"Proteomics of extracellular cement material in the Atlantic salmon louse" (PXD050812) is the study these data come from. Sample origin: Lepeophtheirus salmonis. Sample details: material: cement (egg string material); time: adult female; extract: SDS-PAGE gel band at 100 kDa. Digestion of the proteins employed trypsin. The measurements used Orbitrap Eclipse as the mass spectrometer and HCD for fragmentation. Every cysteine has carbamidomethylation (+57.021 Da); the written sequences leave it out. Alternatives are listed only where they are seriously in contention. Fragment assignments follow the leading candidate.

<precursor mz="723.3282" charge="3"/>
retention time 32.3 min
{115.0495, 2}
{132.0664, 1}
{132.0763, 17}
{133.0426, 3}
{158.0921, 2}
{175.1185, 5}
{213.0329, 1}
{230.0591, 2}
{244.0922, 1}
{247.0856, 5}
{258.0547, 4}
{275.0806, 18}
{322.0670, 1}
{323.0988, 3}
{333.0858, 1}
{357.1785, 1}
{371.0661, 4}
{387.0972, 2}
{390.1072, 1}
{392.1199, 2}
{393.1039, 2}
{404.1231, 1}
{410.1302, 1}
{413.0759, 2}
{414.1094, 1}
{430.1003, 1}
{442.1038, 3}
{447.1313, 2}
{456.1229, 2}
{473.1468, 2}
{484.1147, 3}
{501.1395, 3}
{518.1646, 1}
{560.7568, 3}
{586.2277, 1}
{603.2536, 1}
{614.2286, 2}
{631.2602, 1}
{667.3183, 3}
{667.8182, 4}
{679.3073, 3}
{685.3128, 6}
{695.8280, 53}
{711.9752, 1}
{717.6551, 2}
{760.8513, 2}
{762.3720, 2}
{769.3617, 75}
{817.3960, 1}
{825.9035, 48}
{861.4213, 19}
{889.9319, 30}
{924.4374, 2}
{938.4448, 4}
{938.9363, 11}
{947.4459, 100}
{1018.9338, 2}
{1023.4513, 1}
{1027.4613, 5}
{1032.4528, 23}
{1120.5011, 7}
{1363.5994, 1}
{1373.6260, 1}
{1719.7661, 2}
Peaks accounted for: y_18^2 (947.4459), y_14^2 (769.3617), y_13^2 (695.8280), y_15^2 (825.9035), y_17^2 (889.9319), y_16^2 (861.4213), b_2 (275.0806), y_18-17^2 (938.9363), y_10 (1120.5011), y_19^3 (685.3128), a_2 (247.0856), y_19^2 (1027.4613), y_1 (175.1185), y_18-18^2 (938.4448), y_12^2+i (667.8182), b_2-17 (258.0547), y_12^2 (667.3183), b_5-17 (501.1395), y_10^2 (560.7568), immonium C(cam) (133.0426), int. GG (115.0495), y_14-17^2 (760.8513), b_4 (447.1313), y_7 (762.3720), y_1-17 (158.0921), parent-17^3 (717.6551), b_6-17 (614.2286), int. CDG (333.0858), int. DGA (244.0922), b_5 (518.1646), int. CDGA (404.1231), b_3 (390.1072), y_13-17 (1373.6260), y_9 (1023.4513), y_15-17^2 (817.3960), int. DGAL (357.1785), b_4-17 (430.1003)
Top candidate: NCDGALFGGRPCTGNSTVER
How sure: very strong
Modified residues: only the fixed ones
Elemental formula: C86H138N30O32S2
Precursor mass error: +4.3 ppm
Matched intensity: 83%
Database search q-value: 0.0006
Neutral mass: 2166.963 Da
Order taken from the database: G9-R10, C12-T13, G14-E19